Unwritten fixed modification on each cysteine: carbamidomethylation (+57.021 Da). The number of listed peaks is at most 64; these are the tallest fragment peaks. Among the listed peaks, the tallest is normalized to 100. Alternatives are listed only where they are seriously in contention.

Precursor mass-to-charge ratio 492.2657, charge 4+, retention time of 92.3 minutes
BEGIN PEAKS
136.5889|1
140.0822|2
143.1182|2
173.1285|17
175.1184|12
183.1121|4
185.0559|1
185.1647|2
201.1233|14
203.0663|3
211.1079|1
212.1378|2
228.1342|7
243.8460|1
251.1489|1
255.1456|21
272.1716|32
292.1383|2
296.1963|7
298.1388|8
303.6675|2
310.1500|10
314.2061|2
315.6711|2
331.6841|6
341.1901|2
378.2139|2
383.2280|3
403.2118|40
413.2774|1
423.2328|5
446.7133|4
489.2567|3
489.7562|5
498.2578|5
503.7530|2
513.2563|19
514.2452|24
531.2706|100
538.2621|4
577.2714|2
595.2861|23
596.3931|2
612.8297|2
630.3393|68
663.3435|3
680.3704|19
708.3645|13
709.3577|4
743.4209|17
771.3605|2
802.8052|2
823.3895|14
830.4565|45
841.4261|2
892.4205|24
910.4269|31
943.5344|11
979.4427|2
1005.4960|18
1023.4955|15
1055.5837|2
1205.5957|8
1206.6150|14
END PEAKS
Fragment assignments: 175.1184 y1, 272.1716 y2, 136.5889 y2^2, 403.2118 y3, 531.2706 y4, 630.3393 y5, 315.6711 y5^2, 743.4209 y6, 830.4565 y7, 943.5344 y8, 310.1500 b3, 423.2328 b4, 538.2621 b5, 595.2861 b6, 708.3645 b7, 823.3895 b8, 910.4269 b9, 1023.4955 b10, 255.1456 y2-NH3, 513.2563 y4-H2O, 514.2452 y4-NH3, 292.1383 b3-H2O, 577.2714 b6-H2O, 892.4205 b9-H2O, 446.7133 b9-H2O^2, 1005.4960 b10-H2O, 1205.5957 b12-H2O, 680.3704 a7, 173.1285 int. SL-CO, 183.1121 int. SL-H2O, 185.0559 int. DS-H2O, 201.1233 int. SL, 203.0663 int. DS, 228.1342 int. VQ, 251.1489 int. HL, 296.1963 int. SLL-H2O, 314.2061 int. SLL, 413.2774 int. LSIV
Proposed peptide: ATHLDGLDSLLSIVQMPR
Chance of being right: 99%
PTMs: none
Calculated monoisotopic mass: 1965.0353 Da
Precursor mass error: -0.8 ppm
Bond coverage: 15 of 17
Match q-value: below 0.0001
From protein: Phosphoribosylaminoimidazole carboxylase (SMACR_02914, A0A8S9A0F3)
Organism: Sordaria macrospora
Precursor neutral mass: 1965.034 Da
Residues the ladder does not order: A1-H3

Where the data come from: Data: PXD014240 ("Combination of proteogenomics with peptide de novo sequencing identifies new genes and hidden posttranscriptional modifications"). Organism(s): Sordaria macrospora. Sample conditions: strain: R19027 (wild type); genotype: wild type; genome: PRJNA391581; material: mycelium; time: 7 days; medium: BMM liquid medium; method: trypsin digestion, pH 8. Cleaved with trypsin.